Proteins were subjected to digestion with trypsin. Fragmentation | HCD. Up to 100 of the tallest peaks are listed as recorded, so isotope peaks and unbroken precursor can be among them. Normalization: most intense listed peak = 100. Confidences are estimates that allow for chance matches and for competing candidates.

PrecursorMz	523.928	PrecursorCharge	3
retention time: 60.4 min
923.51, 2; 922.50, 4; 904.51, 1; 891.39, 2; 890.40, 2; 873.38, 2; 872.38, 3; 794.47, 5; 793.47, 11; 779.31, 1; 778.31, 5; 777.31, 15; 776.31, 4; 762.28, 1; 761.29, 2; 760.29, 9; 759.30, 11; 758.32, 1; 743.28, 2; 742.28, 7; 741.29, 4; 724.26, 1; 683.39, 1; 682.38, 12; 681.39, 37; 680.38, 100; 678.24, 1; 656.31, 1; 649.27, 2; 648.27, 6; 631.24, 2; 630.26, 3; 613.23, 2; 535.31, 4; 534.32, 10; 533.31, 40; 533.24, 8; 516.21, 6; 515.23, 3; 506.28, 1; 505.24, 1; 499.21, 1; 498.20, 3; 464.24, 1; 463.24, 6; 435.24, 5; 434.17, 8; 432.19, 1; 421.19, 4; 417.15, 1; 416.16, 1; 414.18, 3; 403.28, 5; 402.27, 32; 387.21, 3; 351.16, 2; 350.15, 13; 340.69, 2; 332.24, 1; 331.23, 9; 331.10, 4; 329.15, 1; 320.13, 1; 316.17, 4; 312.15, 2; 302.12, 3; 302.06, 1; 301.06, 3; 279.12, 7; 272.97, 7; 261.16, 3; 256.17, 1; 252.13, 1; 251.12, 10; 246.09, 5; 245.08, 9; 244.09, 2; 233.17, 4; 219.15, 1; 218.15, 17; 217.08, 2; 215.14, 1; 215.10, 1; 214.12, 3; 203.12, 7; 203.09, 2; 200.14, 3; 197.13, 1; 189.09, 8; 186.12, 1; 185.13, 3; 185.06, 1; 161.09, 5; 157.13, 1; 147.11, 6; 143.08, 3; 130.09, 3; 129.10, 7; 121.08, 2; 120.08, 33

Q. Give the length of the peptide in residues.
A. It has 14 residues.

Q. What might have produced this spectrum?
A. TSMNVN(deam)EIFMAIAK
Match probability: 0.99
Alternative assignments: none in contention

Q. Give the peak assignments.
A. y1 +K at 147.11 | y2 +A at 218.15 | y3 +I at 331.23 | y4 +A at 402.27 | y5 +M at 533.31 | y6 +F at 680.38 | y6 2+ at 340.69 | y7 +I at 793.47 | b2 +TS at 189.09 | b3 +M at 320.13 | b4 +N at 434.17 | b5 +V at 533.24 | b6 +N(deam) at 648.27 | b7 +E at 777.31 | b8 +I at 890.40 | y1-H2O at 129.10 | y1-NH3 at 130.09 | y2-H2O at 200.14 | y8-H2O at 904.51 | b3-H2O at 302.12 | b4-H2O at 416.16 | b4-NH3 at 417.15 | b5-H2O at 515.23 | b5-NH3 at 516.21 | b6-H2O at 630.26 | b6-NH3 at 631.24 | b7-H2O at 759.30 | b7-NH3 at 760.29 | b8-H2O at 872.38 | a2 at 161.09 | a5 at 505.24 | int AI-CO at 157.13 | int AI at 185.13 | int NV-CO at 186.12 | int MA at 203.09 | int NV at 214.12 | int VN(deam) at 215.10 | int N(deam)E-CO at 217.08 | int IF-CO at 233.17 | int N(deam)E at 245.08 | int MN at 246.09 | int FM-CO at 251.12 | int AIA at 256.17 | int IF at 261.16 | int FM at 279.12 | int MAI at 316.17 | int NVN(deam) at 329.15 | int FMA at 350.15 | int MAIA at 387.21 | int SMNV at 432.19 | int IFMA at 463.24 | immonium F at 120.08 | immonium F isotope at 121.08 | y2 isotope at 219.15 | int FM-CO isotope at 252.13 | y3 isotope at 332.24 | int FMA isotope at 351.16 | y4 isotope at 403.28 | int IFMA isotope at 464.24 | b6 isotope at 649.27 | y6 isotope at 681.39 | y6 2nd isotope at 682.38 | y6 3rd isotope at 683.39 | b7-NH3 isotope at 761.29 | b7 isotope at 778.31 | b7 2nd isotope at 779.31 | y7 isotope at 794.47

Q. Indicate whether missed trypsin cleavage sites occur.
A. Zero missed sites.

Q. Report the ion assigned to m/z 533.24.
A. At m/z 533.24 the ion is b5, which denotes the first 5 residues (TSMNV), charge 1+.

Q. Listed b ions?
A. b2, b3, b4, b5, b6, b7 and b8.

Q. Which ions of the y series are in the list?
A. y1, y2, y3, y4, y5, y6 and y7.